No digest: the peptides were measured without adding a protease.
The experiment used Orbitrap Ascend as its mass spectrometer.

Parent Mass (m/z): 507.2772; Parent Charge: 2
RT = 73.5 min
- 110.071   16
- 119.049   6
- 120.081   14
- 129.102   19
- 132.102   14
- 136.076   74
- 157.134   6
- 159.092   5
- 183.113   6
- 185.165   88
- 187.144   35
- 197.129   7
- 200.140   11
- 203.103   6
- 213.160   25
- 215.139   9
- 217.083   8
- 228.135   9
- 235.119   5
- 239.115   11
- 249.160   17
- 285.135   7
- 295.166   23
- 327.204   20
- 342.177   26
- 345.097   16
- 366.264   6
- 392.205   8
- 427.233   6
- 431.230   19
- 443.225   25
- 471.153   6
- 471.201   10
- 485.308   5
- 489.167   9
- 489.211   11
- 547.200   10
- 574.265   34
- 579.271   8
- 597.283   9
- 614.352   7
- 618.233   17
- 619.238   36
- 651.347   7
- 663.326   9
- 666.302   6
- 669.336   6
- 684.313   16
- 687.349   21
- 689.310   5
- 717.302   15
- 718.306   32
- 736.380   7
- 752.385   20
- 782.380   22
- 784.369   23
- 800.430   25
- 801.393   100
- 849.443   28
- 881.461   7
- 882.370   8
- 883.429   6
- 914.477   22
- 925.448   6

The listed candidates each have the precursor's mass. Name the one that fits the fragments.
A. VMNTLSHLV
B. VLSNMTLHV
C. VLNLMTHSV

Answer: C, VLNLMTHSV. b and y ions matched in the spectrum: 2 for A, 3 for B and 8 for C.

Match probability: 99%
Assigned peaks:
110.071,Imm-H
185.165,a2
213.160,b2
327.204,b3
342.177,y3
443.225,y4
574.265,y5
669.336,y6-H2O
687.349,y6
784.369,y7-NH3
801.393,y7
914.477,y8